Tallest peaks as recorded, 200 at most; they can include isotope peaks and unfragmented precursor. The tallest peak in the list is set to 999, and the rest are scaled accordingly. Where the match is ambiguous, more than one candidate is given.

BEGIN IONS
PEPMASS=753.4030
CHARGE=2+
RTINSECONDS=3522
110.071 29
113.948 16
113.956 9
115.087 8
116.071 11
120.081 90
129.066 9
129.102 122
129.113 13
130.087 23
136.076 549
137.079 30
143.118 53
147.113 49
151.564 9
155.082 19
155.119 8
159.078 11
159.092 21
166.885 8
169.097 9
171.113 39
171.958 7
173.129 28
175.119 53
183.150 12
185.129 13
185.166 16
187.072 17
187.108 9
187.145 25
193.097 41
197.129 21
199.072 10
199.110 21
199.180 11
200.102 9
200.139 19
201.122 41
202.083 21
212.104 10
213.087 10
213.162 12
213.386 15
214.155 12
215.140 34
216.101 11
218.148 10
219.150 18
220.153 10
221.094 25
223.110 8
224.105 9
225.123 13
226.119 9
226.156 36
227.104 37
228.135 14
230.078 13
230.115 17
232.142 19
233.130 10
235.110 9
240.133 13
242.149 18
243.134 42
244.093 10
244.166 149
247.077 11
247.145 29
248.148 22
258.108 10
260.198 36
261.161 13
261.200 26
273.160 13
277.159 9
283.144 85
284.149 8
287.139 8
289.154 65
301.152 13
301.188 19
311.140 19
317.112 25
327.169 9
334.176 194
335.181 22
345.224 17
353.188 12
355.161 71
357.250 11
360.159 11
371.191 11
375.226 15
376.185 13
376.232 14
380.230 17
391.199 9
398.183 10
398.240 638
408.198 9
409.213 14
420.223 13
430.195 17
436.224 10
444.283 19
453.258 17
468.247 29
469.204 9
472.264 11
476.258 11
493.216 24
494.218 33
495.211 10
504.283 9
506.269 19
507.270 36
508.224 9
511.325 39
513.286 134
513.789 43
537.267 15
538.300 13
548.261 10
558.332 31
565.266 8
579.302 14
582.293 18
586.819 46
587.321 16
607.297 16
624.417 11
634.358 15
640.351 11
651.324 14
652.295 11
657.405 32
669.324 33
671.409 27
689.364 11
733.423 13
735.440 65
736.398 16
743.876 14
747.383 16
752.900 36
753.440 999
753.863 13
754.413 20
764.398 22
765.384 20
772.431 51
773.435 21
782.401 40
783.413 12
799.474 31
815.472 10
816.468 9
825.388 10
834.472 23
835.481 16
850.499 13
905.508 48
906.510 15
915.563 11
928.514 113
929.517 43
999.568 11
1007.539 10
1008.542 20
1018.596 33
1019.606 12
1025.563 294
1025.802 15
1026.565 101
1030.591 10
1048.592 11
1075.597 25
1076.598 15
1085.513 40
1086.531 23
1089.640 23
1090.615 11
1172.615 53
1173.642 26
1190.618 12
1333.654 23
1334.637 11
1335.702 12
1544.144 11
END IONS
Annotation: 147.11 is y1 +K, 244.17 is y2 +P, 357.25 is y3 +L, 444.28 is y4 +S, 558.33 is y5 +N, 671.41 is y6 +I, 799.47 is y7 +Q, 928.51 is y8 +E, 1025.56 is y9 +P, 513.29 is y9++, 586.82 is y10++ +F, 1335.70 is y11 +Y, 171.11 is b2 +GL, 334.18 is b3 +Y, 129.10 is y1-H2O, 130.09 is y1-NH3, 226.16 is y2-H2O, 1008.54 is y9-NH3, 504.28 is y9-H2O++, 143.12 is a2, 173.13 is internal SL-CO, 199.11 is internal PE-CO, 200.14 is internal IN-CO, 201.12 is internal SL, 202.08 is internal NS, 214.16 is internal QI-CO, 227.10 is internal PE, 228.14 is internal IN, 230.12 is internal EQ-CO, 242.15 is internal QI, 258.11 is internal EQ, 283.14 is internal YF-CO, 311.14 is internal YF, 355.16 is internal PEQ, 371.19 is internal EQI, 468.25 is internal PEQI, 582.29 is internal PEQIN, 669.32 is internal PEQINS, 120.08 is F immonium, 136.08 is Y immonium, 137.08 is Y immonium iso1, 284.15 is internal YF-CO iso1, 335.18 is b3 iso1, 513.79 is y9++ iso1, 587.32 is y10++ iso1, 929.52 is y8 iso1, 1026.57 is y9 iso1
ID: GLYFPEQINSLPK [99%]
Modified residues: none | Molecular formula: C71H108N16O20 | Mass error: -0.8 ppm | Bond coverage: 11 of 12 | Order not shown by the fragments: G1-L2

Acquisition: The sample is from Maribacter sp. MAR_2009_72. Recorded for this sample: strain: MAR_2009_72 (DSM 29384); material: cells; medium: HaHa_100V with 0.3 g/L casamino acids; treatment: galactose; dose: 2 g/L; time: harvest at OD600 0.25. Cleaved with trypsin. Fragmentation was carried out by HCD, with Q Exactive HF as the instrument.